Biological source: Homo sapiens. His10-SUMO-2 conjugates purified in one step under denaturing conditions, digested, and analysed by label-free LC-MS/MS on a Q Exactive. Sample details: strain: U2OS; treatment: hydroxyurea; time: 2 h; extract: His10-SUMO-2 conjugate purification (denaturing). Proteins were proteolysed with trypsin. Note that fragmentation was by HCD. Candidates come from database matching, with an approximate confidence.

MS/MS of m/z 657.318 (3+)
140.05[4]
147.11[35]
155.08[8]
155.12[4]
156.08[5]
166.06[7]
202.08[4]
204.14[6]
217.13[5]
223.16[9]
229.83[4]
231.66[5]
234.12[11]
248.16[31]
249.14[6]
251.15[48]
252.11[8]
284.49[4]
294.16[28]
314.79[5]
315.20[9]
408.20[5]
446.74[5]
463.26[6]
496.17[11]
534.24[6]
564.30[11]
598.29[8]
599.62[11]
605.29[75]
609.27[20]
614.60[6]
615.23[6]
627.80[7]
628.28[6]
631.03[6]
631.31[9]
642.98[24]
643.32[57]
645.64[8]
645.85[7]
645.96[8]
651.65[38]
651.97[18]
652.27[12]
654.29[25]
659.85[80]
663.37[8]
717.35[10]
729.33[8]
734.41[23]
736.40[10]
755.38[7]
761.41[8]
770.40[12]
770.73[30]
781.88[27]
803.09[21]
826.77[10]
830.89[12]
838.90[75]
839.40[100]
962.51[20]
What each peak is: 147.11 = y1, 248.16 = y2, 294.16 = b2, 408.20 = b3, 463.26 = y4, 564.30 = y5, 605.29 = y16(3+), 651.65 = p-NH3(3+), 652.27 = b5, 654.29 = b11(2+), 659.85 = y12(2+), 663.37 = y6, 717.35 = y13(2+), 734.41 = y7, 781.88 = y14(2+), 838.90 = y15(2+), 839.40 = y15(2+)+i, 962.51 = y9
Proposed peptide: (carb)-LHNEDAREPMAVTSQTK (firm)
PTMs: carbamylation on the N-terminus
Molecular formula: C80H132N26O30S
Share of listed intensity explained: 55%
Observed mass: 1968.932 Da